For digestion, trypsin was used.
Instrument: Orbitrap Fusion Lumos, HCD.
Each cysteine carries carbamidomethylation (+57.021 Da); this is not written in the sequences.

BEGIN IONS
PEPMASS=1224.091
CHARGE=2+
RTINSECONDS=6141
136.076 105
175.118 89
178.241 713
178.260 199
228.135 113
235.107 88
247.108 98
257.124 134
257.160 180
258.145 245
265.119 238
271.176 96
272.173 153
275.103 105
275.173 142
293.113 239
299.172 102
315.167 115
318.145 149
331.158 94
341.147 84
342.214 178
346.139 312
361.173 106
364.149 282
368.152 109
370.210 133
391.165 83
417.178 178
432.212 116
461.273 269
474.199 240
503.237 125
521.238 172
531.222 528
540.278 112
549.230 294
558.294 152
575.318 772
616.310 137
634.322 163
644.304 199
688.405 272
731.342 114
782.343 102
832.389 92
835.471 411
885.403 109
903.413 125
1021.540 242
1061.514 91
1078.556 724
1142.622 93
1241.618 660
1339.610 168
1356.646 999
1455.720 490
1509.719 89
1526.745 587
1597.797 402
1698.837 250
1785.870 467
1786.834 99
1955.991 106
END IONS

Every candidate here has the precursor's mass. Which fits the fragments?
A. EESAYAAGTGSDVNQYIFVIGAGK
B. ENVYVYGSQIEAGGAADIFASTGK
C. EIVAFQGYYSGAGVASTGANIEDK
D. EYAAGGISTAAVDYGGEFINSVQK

The peptide is EYAAGGISTAAVDYGGEFINSVQK (D).

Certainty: near certain, 99%
Peaks accounted for:
1356.646: y12
575.318: y5
1078.556: y10
1241.618: y11
1526.745: y14
531.222: b6-H2O
1455.720: y13
1785.870: y17
835.471: y7
1597.797: y15
346.139: b3-H2O
549.230: b6
364.149: b3
688.405: y6
461.273: y4
1698.837: y16
258.145: y2-NH3
1021.540: y9
474.199: b5-H2O
293.113: b2
265.119: a2
644.304: b7-H2O
257.160: y2-H2O
417.178: b4-H2O
521.238: a6
1339.610: y12-NH3
558.294: y5-NH3
275.173: y2
257.124: AAGG internal
903.413: b10-H2O
315.167: INS internal
731.342: b8-H2O
228.135: IN internal
1955.991: y19
136.076: imm(Y)
275.103: b2-H2O
299.172: AGGI internal
832.389: b9-H2O
1061.514: y10-NH3
1509.719: y14-NH3
235.107: YA internal
391.165: GGEF internal